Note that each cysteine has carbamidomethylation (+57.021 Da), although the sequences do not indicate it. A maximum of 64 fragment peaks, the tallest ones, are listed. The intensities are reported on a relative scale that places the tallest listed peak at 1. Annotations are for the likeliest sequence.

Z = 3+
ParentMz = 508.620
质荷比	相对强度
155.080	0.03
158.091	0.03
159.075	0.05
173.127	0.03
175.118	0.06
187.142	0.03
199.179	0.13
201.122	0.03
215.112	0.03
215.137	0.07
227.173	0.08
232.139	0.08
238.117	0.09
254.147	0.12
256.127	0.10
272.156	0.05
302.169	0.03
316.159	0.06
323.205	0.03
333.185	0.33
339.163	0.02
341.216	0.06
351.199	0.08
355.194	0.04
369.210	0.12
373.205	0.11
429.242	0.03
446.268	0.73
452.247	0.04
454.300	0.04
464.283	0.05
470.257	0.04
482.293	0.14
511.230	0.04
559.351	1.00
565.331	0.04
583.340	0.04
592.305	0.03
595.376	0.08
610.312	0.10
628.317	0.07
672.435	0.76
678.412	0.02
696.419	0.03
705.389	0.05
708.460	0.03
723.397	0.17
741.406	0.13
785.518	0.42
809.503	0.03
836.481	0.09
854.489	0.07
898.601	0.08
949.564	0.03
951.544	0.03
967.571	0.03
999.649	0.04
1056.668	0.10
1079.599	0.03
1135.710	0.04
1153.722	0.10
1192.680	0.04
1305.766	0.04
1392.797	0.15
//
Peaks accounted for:
- y8, 951.544
- y9 +Q, 1079.599
- y10 +L, 1192.680
- y11 +L, 1305.766
- y12 +S, 1392.797
Call: MSLLQLVEILQSK plus a sodium ion in place of a proton (+21.982 Da), site not determined
Confidence: 0.35
Also possible: none of these (0.65)
Measured neutral mass: 1522.838 Da

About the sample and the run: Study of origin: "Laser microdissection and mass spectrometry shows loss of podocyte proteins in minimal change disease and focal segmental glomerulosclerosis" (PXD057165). Species of origin: Homo sapiens. The sample: material: kidney glomeruli (laser-microdissected, FFPE biopsy); clinical group: membranous nephropathy. Enzymatic digestion was performed using trypsin. Acquisition was done on Q Exactive.